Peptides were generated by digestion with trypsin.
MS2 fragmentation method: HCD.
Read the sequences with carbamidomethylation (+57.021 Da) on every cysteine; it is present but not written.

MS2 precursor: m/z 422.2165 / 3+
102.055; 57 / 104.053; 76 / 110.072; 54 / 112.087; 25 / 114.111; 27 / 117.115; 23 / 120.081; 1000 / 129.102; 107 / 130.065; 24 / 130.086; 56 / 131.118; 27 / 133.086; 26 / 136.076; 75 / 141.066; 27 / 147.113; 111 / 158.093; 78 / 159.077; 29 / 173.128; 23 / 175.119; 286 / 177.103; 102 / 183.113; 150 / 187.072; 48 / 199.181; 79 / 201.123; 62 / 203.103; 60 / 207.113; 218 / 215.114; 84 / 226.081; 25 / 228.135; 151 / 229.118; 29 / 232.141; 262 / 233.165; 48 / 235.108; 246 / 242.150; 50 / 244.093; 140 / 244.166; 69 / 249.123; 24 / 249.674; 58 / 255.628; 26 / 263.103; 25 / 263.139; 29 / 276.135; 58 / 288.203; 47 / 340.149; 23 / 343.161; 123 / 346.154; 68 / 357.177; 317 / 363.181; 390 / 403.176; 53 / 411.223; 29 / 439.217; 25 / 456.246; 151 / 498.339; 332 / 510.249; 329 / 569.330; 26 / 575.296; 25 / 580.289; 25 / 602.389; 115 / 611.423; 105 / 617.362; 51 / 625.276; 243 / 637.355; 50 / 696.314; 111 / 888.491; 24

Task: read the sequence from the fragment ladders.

From precursor m/z 422.2165 and charge 3+, the neutral mass comes to 1263.628 Da.

Beginning at water plus a proton (19.018), read the y ions from the C-terminus:
y1 175.119: +156.101 = R
y2 232.141: +57.022 = G
y3 363.181: +131.040 = M
y4 510.249: +147.068 = F
y5 625.276: +115.027 = D
y6 696.314: +71.038 = A
Subtract the last y ion from the whole peptide (MH+): 568.32 = a stretch that the mass alone does not identify

b ions read from the N-terminal end; the starting point is a proton (1.007):
b2 228.135: +227.128 = possibly A + R, or L/I + N, or Q + V
b3 357.177: +129.042 = E
b4 456.246: +99.069 = V
b5 569.330: +113.084 = L/I

Combined: <gap 227.128>EVLADFMGR. These steps give only the mass of each gap. Each L may be isoleucine.

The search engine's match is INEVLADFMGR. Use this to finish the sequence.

- IN: calculated 227.127, observed 227.128
The whole peptide comes to 1263.628 Da, against 1263.628 measured.

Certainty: 0.99
Ion assignments: 102.055 -> E immonium; 104.053 -> M immonium; 112.087 -> R-NH3 immonium; 120.081 -> F immonium; 158.093 -> y1-NH3; 159.077 -> int AD-CO; 175.119 -> y1; 187.072 -> int AD; 201.123 -> int EV-CO; 215.114 -> y2-NH3; 226.081 -> int NE-H2O; 228.135 -> b2; 229.118 -> int EV; 232.141 -> y2; 235.108 -> int DF-CO; 244.093 -> int NE; 255.628 -> y4^2+; 263.103 -> int DF; 340.149 -> b3-NH3; 343.161 -> int NEV; 346.154 -> y3-NH3; 357.177 -> b3; 363.181 -> y3; 439.217 -> b4-NH3; 456.246 -> b4; 510.249 -> y4; 569.330 -> b5; 625.276 -> y5; 696.314 -> y6